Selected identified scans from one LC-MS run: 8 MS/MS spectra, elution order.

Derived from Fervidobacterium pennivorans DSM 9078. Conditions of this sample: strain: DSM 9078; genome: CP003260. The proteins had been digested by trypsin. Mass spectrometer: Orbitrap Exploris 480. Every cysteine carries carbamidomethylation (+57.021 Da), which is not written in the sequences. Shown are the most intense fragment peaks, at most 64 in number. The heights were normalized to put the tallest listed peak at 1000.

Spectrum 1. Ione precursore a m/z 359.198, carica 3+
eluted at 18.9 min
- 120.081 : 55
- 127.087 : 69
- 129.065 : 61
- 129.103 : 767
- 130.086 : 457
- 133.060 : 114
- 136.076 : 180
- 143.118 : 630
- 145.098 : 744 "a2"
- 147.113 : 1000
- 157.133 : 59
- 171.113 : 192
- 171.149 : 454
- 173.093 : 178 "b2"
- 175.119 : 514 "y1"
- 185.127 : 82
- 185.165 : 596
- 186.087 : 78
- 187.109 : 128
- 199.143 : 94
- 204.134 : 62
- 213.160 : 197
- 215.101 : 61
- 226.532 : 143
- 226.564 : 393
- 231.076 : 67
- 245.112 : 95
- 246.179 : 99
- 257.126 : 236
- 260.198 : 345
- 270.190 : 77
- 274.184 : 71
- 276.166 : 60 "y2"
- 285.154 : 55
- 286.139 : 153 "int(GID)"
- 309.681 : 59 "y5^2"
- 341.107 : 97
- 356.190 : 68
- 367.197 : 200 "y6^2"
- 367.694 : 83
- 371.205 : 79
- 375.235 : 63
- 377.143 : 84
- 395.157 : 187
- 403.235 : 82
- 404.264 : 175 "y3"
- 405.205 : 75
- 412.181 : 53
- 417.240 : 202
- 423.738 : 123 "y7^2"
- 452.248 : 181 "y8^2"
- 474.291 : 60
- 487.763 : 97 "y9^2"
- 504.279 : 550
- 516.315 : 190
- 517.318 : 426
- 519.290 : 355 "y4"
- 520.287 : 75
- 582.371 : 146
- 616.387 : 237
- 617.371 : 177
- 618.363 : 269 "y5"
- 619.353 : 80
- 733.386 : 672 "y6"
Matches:
- TAGIDVDKTR, 0.99
Explained intensity: 28%

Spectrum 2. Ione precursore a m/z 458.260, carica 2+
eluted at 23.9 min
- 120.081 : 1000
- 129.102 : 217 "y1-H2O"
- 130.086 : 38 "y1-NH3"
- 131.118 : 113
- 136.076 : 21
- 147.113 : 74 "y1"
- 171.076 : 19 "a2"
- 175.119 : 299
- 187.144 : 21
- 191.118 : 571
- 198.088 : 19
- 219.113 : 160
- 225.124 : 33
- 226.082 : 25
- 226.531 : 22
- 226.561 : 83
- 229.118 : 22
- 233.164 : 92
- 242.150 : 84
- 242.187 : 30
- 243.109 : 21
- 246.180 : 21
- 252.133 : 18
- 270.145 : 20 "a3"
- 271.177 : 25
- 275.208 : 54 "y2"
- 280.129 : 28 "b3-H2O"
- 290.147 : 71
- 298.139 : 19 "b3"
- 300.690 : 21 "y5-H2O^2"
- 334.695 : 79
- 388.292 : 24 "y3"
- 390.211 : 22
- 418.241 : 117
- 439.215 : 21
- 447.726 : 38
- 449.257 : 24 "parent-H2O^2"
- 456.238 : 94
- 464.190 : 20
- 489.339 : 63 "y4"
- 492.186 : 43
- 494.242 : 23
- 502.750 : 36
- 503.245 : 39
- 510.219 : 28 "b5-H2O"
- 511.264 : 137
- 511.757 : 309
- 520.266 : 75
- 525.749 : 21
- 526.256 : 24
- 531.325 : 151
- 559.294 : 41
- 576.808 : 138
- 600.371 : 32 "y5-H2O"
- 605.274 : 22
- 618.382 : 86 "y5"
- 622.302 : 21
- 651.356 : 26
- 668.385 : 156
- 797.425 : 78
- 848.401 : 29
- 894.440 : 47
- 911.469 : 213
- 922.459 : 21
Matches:
- [-17.0265]-QSVETLKK, 0.90
Explained intensity: 13%
Further peaks fit a co-eluting peptide: AFLQNEHLKDR (3+, m/z 457.58): y1 175.119, b2 219.113, y2 290.147, y3 418.241, y4 531.325, y5 668.385, y6 797.425, y7 911.469

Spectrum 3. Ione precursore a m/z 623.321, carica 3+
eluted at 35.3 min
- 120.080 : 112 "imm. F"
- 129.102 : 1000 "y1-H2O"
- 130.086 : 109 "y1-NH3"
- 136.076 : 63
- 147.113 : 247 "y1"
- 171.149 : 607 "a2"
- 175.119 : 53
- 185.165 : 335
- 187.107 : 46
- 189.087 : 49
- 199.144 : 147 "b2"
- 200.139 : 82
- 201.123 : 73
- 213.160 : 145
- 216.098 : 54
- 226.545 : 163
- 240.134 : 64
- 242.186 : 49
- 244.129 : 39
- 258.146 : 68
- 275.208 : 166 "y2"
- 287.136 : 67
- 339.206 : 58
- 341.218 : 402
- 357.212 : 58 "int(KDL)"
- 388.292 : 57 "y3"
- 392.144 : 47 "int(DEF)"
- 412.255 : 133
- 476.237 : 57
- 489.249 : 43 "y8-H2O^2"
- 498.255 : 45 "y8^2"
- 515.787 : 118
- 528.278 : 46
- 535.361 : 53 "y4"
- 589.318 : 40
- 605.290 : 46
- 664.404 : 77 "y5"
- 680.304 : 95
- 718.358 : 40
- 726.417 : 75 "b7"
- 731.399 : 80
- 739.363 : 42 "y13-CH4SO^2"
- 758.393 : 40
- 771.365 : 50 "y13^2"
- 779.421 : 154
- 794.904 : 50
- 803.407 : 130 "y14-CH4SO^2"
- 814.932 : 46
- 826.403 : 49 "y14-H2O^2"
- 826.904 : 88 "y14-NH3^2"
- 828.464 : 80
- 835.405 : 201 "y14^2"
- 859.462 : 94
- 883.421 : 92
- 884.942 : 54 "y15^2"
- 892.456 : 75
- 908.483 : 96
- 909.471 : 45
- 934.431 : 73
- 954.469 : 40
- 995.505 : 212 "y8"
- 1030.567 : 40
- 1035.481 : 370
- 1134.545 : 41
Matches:
- VVKDLNGM[+15.9949]SEDEFLKK, 0.99
Explained intensity: 49%

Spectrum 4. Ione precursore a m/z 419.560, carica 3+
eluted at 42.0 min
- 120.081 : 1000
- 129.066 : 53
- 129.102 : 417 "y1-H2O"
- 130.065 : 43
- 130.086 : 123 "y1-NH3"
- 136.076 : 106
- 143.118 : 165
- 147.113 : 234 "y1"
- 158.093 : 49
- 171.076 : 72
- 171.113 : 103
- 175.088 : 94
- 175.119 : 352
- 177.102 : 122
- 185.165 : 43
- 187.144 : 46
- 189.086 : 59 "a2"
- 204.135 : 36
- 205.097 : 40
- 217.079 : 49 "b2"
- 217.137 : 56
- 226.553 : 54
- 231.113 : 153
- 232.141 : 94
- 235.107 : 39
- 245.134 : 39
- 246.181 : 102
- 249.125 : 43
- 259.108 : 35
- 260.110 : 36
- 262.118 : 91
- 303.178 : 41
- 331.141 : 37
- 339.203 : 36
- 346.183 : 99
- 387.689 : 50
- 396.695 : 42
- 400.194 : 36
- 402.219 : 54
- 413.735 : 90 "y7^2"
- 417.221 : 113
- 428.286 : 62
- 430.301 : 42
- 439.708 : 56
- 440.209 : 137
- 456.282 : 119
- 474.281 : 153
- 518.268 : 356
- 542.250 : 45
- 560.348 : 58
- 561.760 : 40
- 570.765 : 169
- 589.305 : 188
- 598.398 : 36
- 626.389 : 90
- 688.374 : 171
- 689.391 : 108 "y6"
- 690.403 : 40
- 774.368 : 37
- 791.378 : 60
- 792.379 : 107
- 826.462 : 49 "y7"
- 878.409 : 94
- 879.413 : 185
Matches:
- TDTLHAVCVLK, 0.90
Explained intensity: 16%
Further peaks fit a co-eluting peptide: KIDVIGITNQR (3+, m/z 419.58): y1 175.119, y2 303.178, y3 417.221, b4 456.282, y4 518.268, b6 626.389, y6 688.374

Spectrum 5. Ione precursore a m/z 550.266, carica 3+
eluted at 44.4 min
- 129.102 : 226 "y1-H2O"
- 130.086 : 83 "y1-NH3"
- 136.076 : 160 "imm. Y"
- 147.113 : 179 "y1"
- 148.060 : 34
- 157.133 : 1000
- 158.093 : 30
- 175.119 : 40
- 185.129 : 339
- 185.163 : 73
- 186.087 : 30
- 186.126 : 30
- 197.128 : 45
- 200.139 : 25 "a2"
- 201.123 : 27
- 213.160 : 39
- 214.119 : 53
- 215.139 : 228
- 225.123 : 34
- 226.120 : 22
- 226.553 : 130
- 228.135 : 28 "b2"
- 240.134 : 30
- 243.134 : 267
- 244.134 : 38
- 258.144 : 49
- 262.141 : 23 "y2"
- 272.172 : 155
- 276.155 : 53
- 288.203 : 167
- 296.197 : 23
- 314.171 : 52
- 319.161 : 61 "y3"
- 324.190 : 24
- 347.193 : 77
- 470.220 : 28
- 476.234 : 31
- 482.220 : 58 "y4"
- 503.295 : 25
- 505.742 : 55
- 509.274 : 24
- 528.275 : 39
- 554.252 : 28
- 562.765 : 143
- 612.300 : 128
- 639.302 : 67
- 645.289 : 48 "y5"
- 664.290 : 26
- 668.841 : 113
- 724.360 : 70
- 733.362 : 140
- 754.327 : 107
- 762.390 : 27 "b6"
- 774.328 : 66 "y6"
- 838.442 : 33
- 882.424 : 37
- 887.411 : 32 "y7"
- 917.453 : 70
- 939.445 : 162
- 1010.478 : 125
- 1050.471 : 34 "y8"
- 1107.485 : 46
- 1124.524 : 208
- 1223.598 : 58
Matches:
- INDKQYLEYYGDK, 0.90
Explained intensity: 18%

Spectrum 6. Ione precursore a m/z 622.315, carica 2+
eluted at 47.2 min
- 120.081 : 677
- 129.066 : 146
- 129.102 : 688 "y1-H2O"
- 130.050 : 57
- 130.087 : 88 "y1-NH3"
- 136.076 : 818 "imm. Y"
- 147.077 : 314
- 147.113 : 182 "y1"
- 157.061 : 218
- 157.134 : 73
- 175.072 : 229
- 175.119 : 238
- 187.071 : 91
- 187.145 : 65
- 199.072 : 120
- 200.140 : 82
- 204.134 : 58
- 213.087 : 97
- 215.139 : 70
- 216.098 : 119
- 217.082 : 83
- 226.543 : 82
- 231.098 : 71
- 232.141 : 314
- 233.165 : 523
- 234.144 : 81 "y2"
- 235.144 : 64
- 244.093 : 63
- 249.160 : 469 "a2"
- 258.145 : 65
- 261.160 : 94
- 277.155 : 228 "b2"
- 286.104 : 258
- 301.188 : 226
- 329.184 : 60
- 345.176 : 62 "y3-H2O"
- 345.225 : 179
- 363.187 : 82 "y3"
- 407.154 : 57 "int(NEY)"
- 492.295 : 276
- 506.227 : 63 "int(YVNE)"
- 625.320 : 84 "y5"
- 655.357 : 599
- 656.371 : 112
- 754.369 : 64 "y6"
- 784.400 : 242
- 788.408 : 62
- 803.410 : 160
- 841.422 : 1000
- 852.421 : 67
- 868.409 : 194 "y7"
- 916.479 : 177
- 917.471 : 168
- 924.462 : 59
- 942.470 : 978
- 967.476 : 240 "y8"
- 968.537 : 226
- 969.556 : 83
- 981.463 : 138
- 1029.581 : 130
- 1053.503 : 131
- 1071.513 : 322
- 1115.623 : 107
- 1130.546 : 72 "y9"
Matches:
- LYVNEYVESK, 0.99
Explained intensity: 26%
Further peaks fit a co-eluting peptide: SSETGEYFIGR (2+, m/z 623.29): b2 175.072, y1 175.119, y2 232.141, y3 345.225, y4 492.295, y5 655.357, y6 784.400, y7 841.422, y8 942.470, y9 1071.513

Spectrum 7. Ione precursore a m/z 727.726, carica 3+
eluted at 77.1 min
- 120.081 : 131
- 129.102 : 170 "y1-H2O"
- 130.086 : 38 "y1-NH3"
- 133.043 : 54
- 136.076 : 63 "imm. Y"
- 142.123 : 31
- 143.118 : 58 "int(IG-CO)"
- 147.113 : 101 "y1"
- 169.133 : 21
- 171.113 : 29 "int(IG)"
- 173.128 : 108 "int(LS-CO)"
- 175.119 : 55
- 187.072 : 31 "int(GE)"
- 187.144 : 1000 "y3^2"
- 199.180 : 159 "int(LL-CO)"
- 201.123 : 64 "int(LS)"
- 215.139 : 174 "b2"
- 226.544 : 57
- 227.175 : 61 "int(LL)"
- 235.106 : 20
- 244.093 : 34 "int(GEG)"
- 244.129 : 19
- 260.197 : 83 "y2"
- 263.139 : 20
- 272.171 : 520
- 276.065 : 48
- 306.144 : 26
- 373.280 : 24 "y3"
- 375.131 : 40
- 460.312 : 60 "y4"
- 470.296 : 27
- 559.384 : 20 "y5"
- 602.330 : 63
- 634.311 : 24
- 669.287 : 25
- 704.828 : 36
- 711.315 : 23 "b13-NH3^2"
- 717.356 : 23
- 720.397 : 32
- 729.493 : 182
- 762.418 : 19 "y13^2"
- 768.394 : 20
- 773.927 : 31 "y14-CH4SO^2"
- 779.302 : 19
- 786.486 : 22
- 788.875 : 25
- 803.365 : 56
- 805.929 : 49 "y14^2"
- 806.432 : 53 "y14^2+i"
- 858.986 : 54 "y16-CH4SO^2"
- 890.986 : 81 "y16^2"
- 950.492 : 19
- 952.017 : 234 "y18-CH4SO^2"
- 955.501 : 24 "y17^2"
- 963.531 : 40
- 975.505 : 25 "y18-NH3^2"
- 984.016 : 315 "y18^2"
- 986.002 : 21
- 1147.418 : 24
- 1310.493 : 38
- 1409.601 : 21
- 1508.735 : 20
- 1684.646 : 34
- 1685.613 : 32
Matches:
- TIGEGLSM[+15.9949]GERYQLAVSLLK, 0.99
Explained intensity: 63%

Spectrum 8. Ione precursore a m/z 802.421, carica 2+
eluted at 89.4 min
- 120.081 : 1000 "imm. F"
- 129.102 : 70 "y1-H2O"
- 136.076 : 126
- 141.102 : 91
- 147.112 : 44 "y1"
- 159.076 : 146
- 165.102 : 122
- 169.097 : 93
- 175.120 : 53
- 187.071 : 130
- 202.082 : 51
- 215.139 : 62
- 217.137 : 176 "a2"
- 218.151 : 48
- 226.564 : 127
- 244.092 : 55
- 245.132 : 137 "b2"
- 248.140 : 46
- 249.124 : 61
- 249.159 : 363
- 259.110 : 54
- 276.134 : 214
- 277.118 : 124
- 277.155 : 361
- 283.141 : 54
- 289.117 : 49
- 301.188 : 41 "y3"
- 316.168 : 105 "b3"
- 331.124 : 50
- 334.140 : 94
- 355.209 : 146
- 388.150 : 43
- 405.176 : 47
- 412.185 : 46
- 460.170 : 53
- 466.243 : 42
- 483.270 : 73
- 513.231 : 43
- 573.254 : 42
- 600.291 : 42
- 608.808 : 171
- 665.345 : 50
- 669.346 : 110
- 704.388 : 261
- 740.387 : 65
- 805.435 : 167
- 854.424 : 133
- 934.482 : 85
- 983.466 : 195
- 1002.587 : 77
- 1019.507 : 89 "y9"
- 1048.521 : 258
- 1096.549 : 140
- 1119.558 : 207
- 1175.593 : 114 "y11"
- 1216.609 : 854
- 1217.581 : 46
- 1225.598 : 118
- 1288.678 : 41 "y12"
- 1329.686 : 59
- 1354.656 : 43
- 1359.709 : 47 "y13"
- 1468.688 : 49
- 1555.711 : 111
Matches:
- MIALGVDEFVEVGPK, 0.90
Explained intensity: 23%
Further peaks fit a co-eluting peptide: DAFQFEISNEEIENAWQHAK (3+, m/z 802.70): b2 187.071, y2 218.151, b3 334.140, y3 355.209, y4 483.270, y5 669.346, y6 740.387, y7 854.424, y8 983.466, y9 1096.549, y10 1225.598, y12 1468.688, y13 1555.711